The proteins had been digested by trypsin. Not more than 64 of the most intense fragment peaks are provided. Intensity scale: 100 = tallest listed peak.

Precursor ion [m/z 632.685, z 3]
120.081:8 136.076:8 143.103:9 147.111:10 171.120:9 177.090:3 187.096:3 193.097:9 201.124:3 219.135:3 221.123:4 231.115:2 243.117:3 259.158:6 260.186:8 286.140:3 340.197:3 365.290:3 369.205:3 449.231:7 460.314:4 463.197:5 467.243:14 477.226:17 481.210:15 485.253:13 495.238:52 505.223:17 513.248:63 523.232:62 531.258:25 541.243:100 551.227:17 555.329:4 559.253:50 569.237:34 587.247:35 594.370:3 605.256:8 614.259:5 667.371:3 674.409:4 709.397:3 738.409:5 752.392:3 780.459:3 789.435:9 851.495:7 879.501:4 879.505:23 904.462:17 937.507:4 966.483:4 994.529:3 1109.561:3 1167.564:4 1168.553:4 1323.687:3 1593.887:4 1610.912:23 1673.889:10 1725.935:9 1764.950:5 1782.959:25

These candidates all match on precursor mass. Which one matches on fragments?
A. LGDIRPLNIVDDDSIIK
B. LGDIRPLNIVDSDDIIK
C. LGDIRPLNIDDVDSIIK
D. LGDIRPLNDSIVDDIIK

C. b and y ions with a match: 9 for A, 8 for B, 11 for C and 8 for D.

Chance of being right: 0.99
Annotation: 147.11 (y1) | 460.31 (y4) | 674.41 (y6) | 789.44 (y7) | 904.46 (y8) | 1610.91 (y14) | 1725.94 (y15) | 1782.96 (y16) | 286.14 (b3) | 555.33 (b5) | 879.51 (b8) | 1593.89 (y14-NH3) | 1764.95 (y16-H2O)